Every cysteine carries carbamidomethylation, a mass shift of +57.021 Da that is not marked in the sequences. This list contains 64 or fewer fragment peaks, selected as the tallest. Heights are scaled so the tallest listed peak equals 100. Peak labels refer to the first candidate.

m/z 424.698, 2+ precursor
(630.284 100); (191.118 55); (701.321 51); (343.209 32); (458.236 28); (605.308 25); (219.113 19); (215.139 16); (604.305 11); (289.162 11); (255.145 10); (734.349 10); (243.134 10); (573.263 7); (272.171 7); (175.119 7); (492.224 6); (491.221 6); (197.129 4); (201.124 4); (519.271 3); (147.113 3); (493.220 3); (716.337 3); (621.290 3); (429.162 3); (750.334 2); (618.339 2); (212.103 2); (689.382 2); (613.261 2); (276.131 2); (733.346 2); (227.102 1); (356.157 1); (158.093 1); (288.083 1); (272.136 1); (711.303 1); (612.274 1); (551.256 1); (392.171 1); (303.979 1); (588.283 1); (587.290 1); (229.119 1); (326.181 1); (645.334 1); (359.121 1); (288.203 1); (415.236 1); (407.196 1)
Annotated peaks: 158.093 y1-NH3, 175.119 y1, 255.145 y2-NH3, 272.171 y2, 326.181 y3-NH3, 343.209 y3, 458.236 y4, 716.337 y6-H2O, 734.349 y6
Suggested sequence: GGFEDAPR (leaning) / GGEFDAPR (doubtful)

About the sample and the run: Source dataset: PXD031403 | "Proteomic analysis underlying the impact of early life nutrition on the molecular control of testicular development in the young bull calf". The sample comes from Bos taurus. The sample: material: testes parenchyma. Digestion: trypsin. Note that the data were acquired on Q Exactive with HCD fragmentation.